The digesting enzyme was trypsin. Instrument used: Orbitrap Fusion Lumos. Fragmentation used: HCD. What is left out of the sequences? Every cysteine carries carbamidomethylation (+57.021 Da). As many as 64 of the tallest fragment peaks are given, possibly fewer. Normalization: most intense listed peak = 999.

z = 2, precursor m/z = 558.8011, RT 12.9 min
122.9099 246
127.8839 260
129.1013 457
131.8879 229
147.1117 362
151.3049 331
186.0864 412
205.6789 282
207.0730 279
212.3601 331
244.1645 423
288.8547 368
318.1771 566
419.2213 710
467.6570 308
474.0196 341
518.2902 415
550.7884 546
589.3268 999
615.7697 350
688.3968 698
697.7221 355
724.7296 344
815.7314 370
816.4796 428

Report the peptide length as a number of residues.
Residue count: 11.

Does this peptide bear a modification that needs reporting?
Negative.

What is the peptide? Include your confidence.
1) NADKVAVTGNK: high

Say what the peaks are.
129.1013: y1-H2O; 147.1117: y1; 186.0864: b2; 318.1771: y3; 419.2213: y4; 518.2902: y5; 589.3268: y6; 688.3968: y7; 816.4796: y8

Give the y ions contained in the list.
y1, y3, y4, y5, y6, y7 and y8.